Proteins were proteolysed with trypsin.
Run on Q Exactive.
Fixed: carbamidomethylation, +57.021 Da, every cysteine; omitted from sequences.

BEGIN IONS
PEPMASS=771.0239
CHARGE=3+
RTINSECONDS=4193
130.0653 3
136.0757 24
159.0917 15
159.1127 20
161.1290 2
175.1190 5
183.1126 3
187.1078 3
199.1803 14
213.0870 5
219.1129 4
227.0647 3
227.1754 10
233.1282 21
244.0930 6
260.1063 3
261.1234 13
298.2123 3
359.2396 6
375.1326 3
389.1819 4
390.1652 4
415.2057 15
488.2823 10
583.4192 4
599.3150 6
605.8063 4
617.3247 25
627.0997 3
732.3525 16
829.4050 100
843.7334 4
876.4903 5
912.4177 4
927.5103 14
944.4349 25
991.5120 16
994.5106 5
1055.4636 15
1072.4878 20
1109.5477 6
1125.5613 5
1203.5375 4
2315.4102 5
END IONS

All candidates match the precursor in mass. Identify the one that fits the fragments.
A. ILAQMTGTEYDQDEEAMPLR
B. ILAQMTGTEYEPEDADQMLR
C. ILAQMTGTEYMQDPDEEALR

C = ILAQMTGTEYMQDPDEEALR. A count of matched b and y ions gives 4 for A, 4 for B and 12 for C.

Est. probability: 99%
Fragment assignments:
y1	175.1190
y3	359.2396
y4	488.2823
y5	617.3247
y6	732.3525
y7	829.4050
y7++	415.2057
y8	944.4349
y9	1072.4878
y10	1203.5375
b2	227.1754
b3	298.2123
y5-H2O	599.3150
y9-NH3	1055.4636
a2	199.1803
int DP	213.0870
int QD	244.0930
int QM	260.1063
int MQD	375.1326
imm Y	136.0757